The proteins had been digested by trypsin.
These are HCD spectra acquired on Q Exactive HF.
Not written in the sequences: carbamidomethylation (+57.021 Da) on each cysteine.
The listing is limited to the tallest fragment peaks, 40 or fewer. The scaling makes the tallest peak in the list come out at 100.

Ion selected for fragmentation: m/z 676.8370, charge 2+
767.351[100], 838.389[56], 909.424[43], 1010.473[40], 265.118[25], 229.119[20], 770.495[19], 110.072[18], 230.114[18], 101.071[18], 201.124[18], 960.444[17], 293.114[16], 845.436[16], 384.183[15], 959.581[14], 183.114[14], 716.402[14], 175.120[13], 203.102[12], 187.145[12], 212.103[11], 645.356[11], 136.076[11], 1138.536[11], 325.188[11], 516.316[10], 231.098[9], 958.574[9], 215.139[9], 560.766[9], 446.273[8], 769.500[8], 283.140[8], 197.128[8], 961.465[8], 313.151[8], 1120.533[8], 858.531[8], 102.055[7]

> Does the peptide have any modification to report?
Nope.

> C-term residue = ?
R (arginine).

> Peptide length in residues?
Residues: 12.

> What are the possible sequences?
#1 ITQTAAPMNSYR (prob. 0.99)

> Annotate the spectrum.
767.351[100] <y6>, 838.389[56] <y7>, 909.424[43] <y8>, 1010.473[40] <y9>, 265.118[25] <unassigned>, 229.119[20] <unassigned>, 770.495[19] <unassigned>, 110.072[18] <unassigned>, 230.114[18] <internal TQ>, 101.071[18] <Imm-Q>, 201.124[18] <unassigned>, 960.444[17] <unassigned>, 293.114[16] <unassigned>, 845.436[16] <unassigned>, 384.183[15] <y6^2+>, 959.581[14] <unassigned>, 183.114[14] <unassigned>, 716.402[14] <unassigned>, 175.120[13] <y1>, 203.102[12] <unassigned>, 187.145[12] <a2>, 212.103[11] <internal TQ-H2O>, 645.356[11] <unassigned>, 136.076[11] <Imm-Y>, 1138.536[11] <y10>, 325.188[11] <b3-H2O>, 516.316[10] <unassigned>, 231.098[9] <unassigned>, 958.574[9] <unassigned>, 215.139[9] <b2>, 560.766[9] <y10-H2O^2+>, 446.273[8] <unassigned>, 769.500[8] <unassigned>, 283.140[8] <unassigned>, 197.128[8] <b2-H2O>, 961.465[8] <unassigned>, 313.151[8] <unassigned>, 1120.533[8] <y10-H2O>, 858.531[8] <unassigned>, 102.055[7] <unassigned>

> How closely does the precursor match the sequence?
m/z calculated: 676.8350. Resulting error: +3.0 ppm.